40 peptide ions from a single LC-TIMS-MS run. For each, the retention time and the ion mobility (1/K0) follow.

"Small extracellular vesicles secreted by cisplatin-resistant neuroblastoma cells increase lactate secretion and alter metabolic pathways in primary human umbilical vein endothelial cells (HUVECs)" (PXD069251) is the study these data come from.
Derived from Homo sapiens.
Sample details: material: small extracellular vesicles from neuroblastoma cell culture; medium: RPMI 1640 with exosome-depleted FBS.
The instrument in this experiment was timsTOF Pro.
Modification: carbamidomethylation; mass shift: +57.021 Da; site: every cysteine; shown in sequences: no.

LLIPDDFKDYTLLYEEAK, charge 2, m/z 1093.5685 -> 1/K0 1.241, RT 49.7 min
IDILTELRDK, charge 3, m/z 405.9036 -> 1/K0 0.727, RT 33.9 min
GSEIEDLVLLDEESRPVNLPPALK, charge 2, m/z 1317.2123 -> 1/K0 1.371, RT 48.9 min
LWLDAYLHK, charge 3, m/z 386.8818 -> 1/K0 0.724, RT 37.6 min
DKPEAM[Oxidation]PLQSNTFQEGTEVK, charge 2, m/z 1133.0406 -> 1/K0 1.204, RT 23.4 min
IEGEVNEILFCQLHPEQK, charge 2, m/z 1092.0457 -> 1/K0 1.251, RT 38.4 min
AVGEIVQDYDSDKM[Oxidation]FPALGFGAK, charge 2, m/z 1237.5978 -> 1/K0 1.318, RT 41.2 min
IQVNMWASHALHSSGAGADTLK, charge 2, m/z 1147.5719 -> 1/K0 1.271, RT 29.6 min
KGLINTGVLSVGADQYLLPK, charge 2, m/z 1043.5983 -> 1/K0 1.225, RT 43.6 min
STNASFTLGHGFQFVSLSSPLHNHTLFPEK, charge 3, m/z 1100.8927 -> 1/K0 1.244, RT 44.3 min
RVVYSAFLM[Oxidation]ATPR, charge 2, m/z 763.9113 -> 1/K0 1.082, RT 29.4 min
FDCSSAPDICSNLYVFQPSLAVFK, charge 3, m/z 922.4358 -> 1/K0 0.990, RT 55.4 min
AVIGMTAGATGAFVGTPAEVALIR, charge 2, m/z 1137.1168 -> 1/K0 1.394, RT 49.4 min
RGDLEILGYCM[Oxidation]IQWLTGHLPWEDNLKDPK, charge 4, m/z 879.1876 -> 1/K0 1.019, RT 54.4 min
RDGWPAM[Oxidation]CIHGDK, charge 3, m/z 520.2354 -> 1/K0 0.820, RT 13.3 min
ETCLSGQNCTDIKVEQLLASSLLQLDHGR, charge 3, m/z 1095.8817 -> 1/K0 1.234, RT 51.9 min
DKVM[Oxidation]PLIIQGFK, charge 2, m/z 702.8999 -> 1/K0 0.983, RT 33.1 min
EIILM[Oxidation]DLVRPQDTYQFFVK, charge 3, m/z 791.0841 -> 1/K0 0.952, RT 51.2 min
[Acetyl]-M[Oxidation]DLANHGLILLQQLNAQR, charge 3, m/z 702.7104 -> 1/K0 0.969, RT 50.9 min
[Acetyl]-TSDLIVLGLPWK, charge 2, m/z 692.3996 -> 1/K0 0.962, RT 57.9 min
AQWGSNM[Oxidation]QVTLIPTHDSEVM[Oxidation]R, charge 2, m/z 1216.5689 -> 1/K0 1.225, RT 29.7 min
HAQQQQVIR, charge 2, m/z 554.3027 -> 1/K0 0.872, RT 9.0 min
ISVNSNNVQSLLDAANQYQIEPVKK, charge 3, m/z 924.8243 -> 1/K0 1.079, RT 42.9 min
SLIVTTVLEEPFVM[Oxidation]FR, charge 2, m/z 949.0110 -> 1/K0 1.120, RT 57.5 min
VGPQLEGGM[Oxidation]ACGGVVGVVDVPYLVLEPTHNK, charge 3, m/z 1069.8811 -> 1/K0 1.148, RT 49.9 min
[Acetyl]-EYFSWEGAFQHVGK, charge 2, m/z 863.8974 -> 1/K0 1.087, RT 44.6 min
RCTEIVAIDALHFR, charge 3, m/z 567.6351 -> 1/K0 0.873, RT 33.1 min
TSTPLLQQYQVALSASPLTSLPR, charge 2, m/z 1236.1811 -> 1/K0 1.285, RT 52.9 min
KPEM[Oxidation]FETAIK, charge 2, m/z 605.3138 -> 1/K0 0.944, RT 15.1 min
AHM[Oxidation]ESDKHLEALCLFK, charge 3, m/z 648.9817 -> 1/K0 0.876, RT 25.1 min
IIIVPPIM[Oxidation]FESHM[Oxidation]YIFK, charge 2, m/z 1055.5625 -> 1/K0 1.294, RT 48.1 min
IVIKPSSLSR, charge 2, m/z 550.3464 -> 1/K0 0.899, RT 17.7 min
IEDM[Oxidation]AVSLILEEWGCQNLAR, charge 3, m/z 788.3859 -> 1/K0 1.016, RT 55.3 min
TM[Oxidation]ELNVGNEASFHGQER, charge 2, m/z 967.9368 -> 1/K0 1.134, RT 19.6 min
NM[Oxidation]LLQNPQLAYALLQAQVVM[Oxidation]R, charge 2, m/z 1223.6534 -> 1/K0 1.307, RT 51.2 min
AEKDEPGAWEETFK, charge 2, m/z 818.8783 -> 1/K0 1.035, RT 24.8 min
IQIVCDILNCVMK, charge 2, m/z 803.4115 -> 1/K0 1.048, RT 53.2 min
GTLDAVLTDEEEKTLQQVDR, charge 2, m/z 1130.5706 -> 1/K0 1.262, RT 41.9 min
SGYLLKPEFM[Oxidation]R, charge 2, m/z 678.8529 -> 1/K0 0.976, RT 25.4 min
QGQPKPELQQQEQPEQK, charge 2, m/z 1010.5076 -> 1/K0 1.148, RT 11.1 min